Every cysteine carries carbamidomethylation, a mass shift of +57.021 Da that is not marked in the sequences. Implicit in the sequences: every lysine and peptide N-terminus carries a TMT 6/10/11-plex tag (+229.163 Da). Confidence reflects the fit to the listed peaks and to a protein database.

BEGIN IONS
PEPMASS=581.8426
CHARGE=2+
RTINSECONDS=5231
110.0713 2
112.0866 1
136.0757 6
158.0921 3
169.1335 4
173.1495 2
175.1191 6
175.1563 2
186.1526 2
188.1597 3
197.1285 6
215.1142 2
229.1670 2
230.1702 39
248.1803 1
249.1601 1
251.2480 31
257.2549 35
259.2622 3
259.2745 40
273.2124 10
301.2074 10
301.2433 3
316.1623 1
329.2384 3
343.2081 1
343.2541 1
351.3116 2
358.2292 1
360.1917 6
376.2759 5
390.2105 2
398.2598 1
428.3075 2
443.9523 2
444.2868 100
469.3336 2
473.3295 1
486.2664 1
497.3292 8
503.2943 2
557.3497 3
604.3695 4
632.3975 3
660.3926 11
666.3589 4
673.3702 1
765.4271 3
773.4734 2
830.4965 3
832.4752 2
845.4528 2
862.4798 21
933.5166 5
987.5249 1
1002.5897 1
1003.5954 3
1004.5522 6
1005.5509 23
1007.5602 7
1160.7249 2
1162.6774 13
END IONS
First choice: APVYLGTGR
Est. probability: 0.99
PTMs: only the fixed ones
Formula: C50[13C]4H88N13[15N]O14
Calculated monoisotopic mass: 1161.6709 Da
Precursor error: -0.2 ppm
Share of listed intensity explained: 34%
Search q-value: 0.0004
Protein: Signal peptidase complex subunit 3 (MGAL_10B076934, A0A8B6FDM2)
Species: Mytilus galloprovincialis
Precursor neutral mass: 1161.671 Da
Annotation: 175.1191 (y(1)), 390.2105 (y(4)), 503.2943 (y(5)), 666.3589 (y(6)), 765.4271 (y(7)), 862.4798 (y(8)), 301.2074 (b(1)), 398.2598 (b(2)), 497.3292 (b(3)), 660.3926 (b(4)), 773.4734 (b(5)), 830.4965 (b(6)), 158.0921 (y(1)-NH3), 215.1142 (y(2)-NH3), 316.1623 (y(3)-NH3), 486.2664 (y(5)-NH3), 845.4528 (y(8)-NH3), 273.2124 (a(1)), 469.3336 (a(3)), 632.3975 (a(4)), 1162.6774 (precursor), 360.1917 (PVY internal), 112.0866 (imm. R-NH3), 136.0757 (imm. Y), 230.1702 (cleaved tag)

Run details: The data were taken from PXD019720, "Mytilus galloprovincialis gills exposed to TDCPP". The sample was prepared from Mytilus galloprovincialis. Experimental condition: run type: fraction series; material: gills; mixed conditions: control, solvent control (acetone) and TDCPP 10 µg/L at 7 and 28 days; extract: high pH reversed-phase peptide fraction; fraction: fraction 5. Digestion was done with trypsin. Data acquired on LTQ Orbitrap Elite.